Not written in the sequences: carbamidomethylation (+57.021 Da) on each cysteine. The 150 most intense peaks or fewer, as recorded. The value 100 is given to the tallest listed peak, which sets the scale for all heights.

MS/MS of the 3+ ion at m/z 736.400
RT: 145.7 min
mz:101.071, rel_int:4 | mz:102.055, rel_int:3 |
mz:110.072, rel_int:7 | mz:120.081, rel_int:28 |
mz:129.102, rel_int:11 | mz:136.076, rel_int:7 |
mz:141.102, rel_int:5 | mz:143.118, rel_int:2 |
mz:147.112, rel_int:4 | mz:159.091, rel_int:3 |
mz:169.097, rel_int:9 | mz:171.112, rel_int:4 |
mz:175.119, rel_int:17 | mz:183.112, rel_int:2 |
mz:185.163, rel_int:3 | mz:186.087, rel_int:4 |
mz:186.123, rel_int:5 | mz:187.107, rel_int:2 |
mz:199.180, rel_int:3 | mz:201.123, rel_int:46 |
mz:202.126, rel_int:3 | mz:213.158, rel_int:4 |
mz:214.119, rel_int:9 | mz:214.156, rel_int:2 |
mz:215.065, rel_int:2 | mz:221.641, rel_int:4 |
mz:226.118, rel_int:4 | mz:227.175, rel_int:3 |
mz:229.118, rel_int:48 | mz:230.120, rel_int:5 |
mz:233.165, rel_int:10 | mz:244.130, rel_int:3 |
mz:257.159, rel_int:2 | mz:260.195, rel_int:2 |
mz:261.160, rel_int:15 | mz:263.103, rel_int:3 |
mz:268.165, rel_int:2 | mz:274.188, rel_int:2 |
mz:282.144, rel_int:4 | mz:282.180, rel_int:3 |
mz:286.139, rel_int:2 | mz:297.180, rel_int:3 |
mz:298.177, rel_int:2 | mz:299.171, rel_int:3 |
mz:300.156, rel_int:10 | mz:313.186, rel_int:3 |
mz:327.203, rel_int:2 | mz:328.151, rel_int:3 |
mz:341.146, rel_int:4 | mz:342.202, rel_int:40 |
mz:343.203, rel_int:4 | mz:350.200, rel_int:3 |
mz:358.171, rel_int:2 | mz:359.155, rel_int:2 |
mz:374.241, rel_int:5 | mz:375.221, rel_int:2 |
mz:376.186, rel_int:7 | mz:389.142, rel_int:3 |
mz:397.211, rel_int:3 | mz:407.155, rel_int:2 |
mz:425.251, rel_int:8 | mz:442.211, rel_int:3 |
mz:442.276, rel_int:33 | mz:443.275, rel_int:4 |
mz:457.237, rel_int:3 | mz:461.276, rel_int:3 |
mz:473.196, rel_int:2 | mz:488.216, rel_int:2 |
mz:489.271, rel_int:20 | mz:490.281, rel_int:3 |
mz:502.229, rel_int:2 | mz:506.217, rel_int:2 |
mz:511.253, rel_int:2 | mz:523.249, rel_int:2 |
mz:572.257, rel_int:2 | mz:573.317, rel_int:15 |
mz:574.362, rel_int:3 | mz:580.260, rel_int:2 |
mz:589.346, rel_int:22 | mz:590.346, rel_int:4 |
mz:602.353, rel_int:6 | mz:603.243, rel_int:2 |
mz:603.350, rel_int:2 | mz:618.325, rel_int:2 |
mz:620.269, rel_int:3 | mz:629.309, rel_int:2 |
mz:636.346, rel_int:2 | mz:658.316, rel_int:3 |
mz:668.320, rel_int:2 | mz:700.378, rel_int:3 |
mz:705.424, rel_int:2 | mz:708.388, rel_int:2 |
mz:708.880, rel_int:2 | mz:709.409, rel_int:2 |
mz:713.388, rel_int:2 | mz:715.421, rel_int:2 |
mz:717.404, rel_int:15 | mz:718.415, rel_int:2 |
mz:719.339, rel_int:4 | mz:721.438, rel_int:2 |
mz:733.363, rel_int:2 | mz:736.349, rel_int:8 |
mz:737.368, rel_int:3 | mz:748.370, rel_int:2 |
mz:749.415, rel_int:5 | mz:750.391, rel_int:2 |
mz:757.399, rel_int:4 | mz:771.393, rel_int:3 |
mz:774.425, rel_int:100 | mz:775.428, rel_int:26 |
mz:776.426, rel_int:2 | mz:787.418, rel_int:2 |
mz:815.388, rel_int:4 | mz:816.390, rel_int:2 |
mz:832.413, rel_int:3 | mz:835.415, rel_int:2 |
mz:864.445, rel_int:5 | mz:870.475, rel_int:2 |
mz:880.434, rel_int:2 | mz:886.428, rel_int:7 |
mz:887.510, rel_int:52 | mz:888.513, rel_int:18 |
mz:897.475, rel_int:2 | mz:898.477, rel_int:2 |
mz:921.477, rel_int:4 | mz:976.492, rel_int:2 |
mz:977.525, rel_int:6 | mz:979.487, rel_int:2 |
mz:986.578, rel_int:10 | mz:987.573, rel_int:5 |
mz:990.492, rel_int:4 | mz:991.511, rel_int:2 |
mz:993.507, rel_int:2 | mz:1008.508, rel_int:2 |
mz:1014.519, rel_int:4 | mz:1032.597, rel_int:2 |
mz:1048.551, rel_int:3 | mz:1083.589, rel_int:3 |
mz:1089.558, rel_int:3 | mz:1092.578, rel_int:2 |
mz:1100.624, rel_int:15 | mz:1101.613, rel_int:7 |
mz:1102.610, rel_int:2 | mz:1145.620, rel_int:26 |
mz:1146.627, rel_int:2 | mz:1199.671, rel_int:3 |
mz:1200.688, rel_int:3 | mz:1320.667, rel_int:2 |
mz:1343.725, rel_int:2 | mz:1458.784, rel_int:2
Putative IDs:
- DILFLFDGSVNVLGQFPAVR, probability 99%
Modifications: none | Theoretical neutral mass: 2206.1786 Da | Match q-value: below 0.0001 | Species: Mus musculus | Neutral mass: 2206.178 Da | Residues whose order the peaks leave open: D1-I2, P17-A18
Matched peaks: y1 at 175.119 | y2 at 274.188 | y4 at 442.276 | y4^2+ at 221.641 | y5 at 589.346 | y6 at 717.404 | y7 at 774.425 | y8 at 887.510 | y9 at 986.578 | y10 at 1100.624 | y14 at 1458.784 | b2 at 229.118 | b3 at 342.202 | b4 at 489.271 | b5 at 602.353 | b6 at 749.415 | b7 at 864.445 | b8 at 921.477 | b9 at 1008.508 | b12 at 1320.667 | y2-NH3 at 257.159 | y4-NH3 at 425.251 | y6-NH3 at 700.378 | y7-NH3 at 757.399 | y8-NH3 at 870.475 | y10-NH3 at 1083.589 | b9-H2O at 990.492 | b10-H2O at 1089.558 | a2 at 201.123 | a4 at 461.276 | a5 at 574.362 | PA-CO internal at 141.102 | LG-CO internal at 143.118 | PA internal at 169.097 | LG internal at 171.112 | VL-CO internal at 185.163 | GQ internal at 186.087 | VN-CO internal at 186.123 | SV internal at 187.107 | IL-CO internal at 199.180 | VL internal at 213.158 | VN internal at 214.119 | GSV-H2O internal at 226.118 | IL internal at 227.175 | LF-CO internal at 233.165 | GSV internal at 244.130 | LF internal at 261.160 | FD internal at 263.103 | PAV internal at 268.165 | LGQ internal at 299.171 | VNV internal at 313.186 | NVL internal at 327.203 | GSVN internal at 358.171 | DGSV internal at 359.155 | ILF internal at 374.241 | LFD internal at 376.186 | FDGS internal at 407.155 | imm. Q at 101.071 | imm. F at 120.081 | a2 M+1 at 202.126 | b2 M+1 at 230.120 | b3 M+1 at 343.203 | y4 M+1 at 443.275 | y5 M+1 at 590.346 | y7 M+1 at 775.428 | y7 M+2 at 776.426 | y8 M+1 at 888.513

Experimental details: Species sampled: Mus musculus. Sample details: genotype: wild type; material: spleen; extract: integral membrane fraction (carbonate-extracted); time: adult. Digestion: trypsin.